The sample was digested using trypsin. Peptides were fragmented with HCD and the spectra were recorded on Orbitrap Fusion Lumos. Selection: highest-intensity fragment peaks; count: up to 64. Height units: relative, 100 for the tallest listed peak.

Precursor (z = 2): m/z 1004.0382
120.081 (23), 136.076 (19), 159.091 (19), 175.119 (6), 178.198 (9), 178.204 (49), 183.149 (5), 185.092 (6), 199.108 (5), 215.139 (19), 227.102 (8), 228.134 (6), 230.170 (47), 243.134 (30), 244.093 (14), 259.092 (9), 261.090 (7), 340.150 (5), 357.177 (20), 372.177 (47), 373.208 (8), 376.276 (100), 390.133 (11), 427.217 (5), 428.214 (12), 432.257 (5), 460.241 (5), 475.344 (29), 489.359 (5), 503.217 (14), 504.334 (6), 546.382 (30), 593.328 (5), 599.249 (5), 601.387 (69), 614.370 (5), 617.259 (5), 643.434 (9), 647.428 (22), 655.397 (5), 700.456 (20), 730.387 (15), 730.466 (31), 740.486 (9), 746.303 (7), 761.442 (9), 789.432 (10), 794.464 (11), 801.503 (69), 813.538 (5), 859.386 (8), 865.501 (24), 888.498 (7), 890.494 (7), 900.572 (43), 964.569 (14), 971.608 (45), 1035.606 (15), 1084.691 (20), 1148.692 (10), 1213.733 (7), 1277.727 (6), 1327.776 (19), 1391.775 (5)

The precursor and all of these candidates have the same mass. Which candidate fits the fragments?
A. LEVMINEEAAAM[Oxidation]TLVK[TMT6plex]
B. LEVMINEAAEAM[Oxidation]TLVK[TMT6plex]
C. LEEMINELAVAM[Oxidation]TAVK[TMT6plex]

Candidate C, LEEMINELAVAM[Oxidation]TAVK[TMT6plex]. Matched b and y fragment ions: 3 for A, 3 for B and 15 for C.

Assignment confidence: very high, 99%
Marked peaks:
376.276	y_1
475.344	y_2
546.382	y_3
647.428	y_4
794.464	y_5
865.501	y_6
964.569	y_7
1035.606	y_8
1148.692	y_9
1277.727	y_10
1391.775	y_11
243.134	b_2
372.177	b_3
503.217	b_4
859.386	b_7
730.466	y_5-CH4SO
801.503	y_6-CH4SO
900.572	y_7-CH4SO
971.608	y_8-CH4SO
1084.691	y_9-CH4SO
1213.733	y_10-CH4SO
1327.776	y_11-CH4SO
215.139	a_2
357.177	INE internal
390.133	EEM internal
428.214	NELA internal
230.170	tag ion